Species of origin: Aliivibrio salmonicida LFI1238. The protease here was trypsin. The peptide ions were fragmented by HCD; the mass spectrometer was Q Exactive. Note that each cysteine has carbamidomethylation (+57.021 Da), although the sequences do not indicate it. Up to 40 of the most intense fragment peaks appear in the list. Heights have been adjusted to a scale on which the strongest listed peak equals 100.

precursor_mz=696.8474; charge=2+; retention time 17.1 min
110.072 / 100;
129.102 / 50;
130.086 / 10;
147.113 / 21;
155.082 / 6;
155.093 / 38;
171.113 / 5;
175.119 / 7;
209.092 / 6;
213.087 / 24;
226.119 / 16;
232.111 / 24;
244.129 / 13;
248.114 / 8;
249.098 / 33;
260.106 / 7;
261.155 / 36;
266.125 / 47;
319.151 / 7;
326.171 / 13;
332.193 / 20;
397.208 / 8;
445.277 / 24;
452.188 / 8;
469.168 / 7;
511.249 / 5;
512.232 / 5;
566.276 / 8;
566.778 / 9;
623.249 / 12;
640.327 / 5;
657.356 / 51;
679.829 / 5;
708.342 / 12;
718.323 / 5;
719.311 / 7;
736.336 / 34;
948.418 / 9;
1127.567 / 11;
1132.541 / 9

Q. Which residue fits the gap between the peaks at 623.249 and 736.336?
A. The gap equals 113.087 and corresponds to leucine or isoleucine (L/I), which has a residue mass of 113.084.

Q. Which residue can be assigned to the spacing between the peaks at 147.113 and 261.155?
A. Observed difference: 114.042. Matching residue: asparagine (N). Residue mass: 114.043.

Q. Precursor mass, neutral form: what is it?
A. 1391.680 Da, from (m/z − 1.00728) × 2.

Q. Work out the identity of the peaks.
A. 147.113: y1 +K, 261.155: y2 +N, 332.193: y3 +A, 445.277: y4 +L, 657.356: y6 +PD, 1127.567: y11, 266.125: b2 +HQ, 452.188: b4 +AD, 623.249: b6 +NG, 736.336: b7 +I, 948.418: b9 +PD, 1132.541: b11 +LA, 566.778: b11++, 129.102: y1-H2O, 130.086: y1-NH3, 244.129: y2-NH3, 640.327: y6-NH3, 248.114: b2-H2O, 249.098: b2-NH3, 319.151: b3-H2O, 718.323: b7-H2O, 719.311: b7-NH3, 708.342: a7, 171.113: GI internal, 213.087: PD internal, 326.171: IPD internal, 397.208: PDLA internal, 511.249: PDLAN internal, 110.072: imm. H

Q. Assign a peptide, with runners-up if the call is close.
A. HQADNGIPDLANK, almost certain

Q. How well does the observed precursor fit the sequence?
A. Using the theoretical m/z of 696.8469, one obtains an error of +0.7 ppm.

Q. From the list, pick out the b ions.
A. b2, b4, b6, b7, b9 and b11.